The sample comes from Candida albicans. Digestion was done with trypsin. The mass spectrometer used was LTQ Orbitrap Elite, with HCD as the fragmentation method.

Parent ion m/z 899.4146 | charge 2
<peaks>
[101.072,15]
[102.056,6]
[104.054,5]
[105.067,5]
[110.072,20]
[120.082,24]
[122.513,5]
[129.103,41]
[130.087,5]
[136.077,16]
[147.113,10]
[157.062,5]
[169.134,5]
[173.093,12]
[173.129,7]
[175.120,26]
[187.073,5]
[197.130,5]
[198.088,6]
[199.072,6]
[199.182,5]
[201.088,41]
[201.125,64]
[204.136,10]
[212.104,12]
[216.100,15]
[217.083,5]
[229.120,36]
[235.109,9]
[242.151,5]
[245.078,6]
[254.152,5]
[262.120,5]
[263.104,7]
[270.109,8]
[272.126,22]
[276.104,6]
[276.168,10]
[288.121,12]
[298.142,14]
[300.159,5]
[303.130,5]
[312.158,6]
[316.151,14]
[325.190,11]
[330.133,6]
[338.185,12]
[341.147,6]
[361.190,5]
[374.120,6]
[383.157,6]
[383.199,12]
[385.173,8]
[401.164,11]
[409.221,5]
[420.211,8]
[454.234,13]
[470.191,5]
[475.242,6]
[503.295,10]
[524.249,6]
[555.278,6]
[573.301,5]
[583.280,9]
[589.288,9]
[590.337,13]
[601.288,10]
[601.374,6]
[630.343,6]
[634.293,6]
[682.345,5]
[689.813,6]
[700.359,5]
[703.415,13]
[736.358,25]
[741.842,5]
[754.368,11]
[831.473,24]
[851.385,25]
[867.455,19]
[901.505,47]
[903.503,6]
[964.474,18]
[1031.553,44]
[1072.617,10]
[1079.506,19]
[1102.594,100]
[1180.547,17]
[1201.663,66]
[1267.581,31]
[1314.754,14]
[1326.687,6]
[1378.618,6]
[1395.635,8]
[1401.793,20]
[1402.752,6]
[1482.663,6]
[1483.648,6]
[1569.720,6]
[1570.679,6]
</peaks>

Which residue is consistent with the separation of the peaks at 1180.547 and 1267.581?
Between the peaks lies a gap of 87.034, matching serine (S), for which the residue mass is 87.032.

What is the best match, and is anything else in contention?
DLSSQSTDIDFNHYR (prob. 99%)

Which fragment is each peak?
101.072: imm Q; 110.072: imm H; 120.082: imm F; 136.077: imm Y; 175.120: y1; 201.125: a2; 229.120: b2; 298.142: b3-H2O; 303.130: int. SSQ; 316.151: b3; 338.185: y2; 385.173: b4-H2O; 475.242: y3; 589.288: y4; 634.293: y10^2+; 689.813: y11-NH3^2+; 736.358: y5; 741.842: y12^2+; 851.385: y6; 964.474: y7; 1079.506: y8; 1180.547: y9; 1267.581: y10; 1378.618: y11-NH3; 1395.635: y11; 1482.663: y12

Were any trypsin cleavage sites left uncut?
Missed sites: 0.

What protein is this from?
ATP synthase subunit d, mitochondrial (ATP7, Q59PV8), residues 47 to 61.

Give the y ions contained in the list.
y1, y2, y3, y4, y5, y6, y7, y8, y9, y10, y11 and y12.